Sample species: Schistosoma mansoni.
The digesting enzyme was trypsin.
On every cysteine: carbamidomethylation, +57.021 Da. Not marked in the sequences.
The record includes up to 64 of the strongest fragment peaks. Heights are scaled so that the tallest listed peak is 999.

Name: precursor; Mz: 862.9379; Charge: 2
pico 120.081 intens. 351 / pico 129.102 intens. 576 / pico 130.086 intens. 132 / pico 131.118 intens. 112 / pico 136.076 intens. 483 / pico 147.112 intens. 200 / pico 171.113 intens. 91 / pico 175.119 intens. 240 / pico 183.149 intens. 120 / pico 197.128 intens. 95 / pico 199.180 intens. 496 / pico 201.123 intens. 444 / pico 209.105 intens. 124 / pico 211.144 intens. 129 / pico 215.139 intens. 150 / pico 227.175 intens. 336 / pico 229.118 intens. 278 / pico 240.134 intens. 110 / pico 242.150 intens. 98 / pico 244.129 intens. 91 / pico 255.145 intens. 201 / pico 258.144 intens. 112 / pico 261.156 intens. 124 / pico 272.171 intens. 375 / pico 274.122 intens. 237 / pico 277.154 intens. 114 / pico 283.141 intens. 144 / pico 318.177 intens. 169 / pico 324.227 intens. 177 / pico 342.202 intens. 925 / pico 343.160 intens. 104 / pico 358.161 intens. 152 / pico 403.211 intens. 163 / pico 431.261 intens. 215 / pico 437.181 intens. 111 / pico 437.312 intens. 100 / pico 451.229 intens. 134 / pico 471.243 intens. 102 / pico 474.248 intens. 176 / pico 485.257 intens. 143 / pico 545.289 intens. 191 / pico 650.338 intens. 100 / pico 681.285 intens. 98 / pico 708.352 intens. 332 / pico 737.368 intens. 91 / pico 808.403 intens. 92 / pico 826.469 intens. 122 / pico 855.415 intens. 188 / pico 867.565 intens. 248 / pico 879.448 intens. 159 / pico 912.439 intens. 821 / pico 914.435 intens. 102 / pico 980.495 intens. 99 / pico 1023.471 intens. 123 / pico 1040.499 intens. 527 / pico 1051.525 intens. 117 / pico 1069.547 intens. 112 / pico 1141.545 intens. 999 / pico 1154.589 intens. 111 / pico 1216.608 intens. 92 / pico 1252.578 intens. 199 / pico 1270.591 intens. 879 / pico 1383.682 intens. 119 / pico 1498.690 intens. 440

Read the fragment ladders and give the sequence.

With m/z 862.9379 and charge 2+, the precursor has a neutral mass of 1723.861 Da.

We read the y series from the C-terminus, starting from water plus a proton (19.018):
y1 175.119: +156.101 = R
y2 272.171: +97.052 = P
y3 403.211: +131.040 = M
y4 474.248: +71.037 = A
y5 545.289: +71.041 = A
y6 708.352: +163.063 = Y
y7 855.415: +147.063 = F
y8 912.439: +57.024 = G
y9 1040.499: +128.060 = Q
y10 1141.545: +101.046 = T
y11 1270.591: +129.046 = E
y12 1383.682: +113.091 = L/I
y13 1498.690: +115.008 = D
Subtract the last y ion from the whole peptide (MH+): 226.18 = tentatively L/I + L/I

Here is the b series, read from the N-terminus and starting from a proton (1.007):
b2 227.175: +226.168 = tentatively L/I + L/I
b3 342.202: +115.027 = D

Sequence with mass gaps: (226.168 Da)DLETQGFYAAMPR. Each L may be isoleucine.

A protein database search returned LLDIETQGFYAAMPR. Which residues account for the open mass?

- LL: calculated 226.168, observed 226.168
Calculated mass 1723.860 Da; observed 1723.861 Da.

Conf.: 0.99
Ion assignments:
F immonium 120.081
Y immonium 136.076
y1 175.119
a2 199.180
int. LD-CO 201.123
b2 227.175
int. LD 229.118
y2-NH3 255.145
y2 272.171
int. AAM 274.122
b3 342.202
int. DIE 358.161
y3 403.211
int. LDIE 471.243
y4 474.248
y5 545.289
y6 708.352
y7 855.415
y8 912.439
y9-NH3 1023.471
y9 1040.499
y10 1141.545
y11-H2O 1252.578
y11 1270.591
y12 1383.682
y13 1498.690
Further peaks fit a co-eluting peptide: KELDNLLQDEQIAHAPILILGNK [z=3] - y1 147.112, b2 258.144, y2 261.156, y3 318.177, y4 431.261, b7 826.469, y8 867.565, b9 1069.547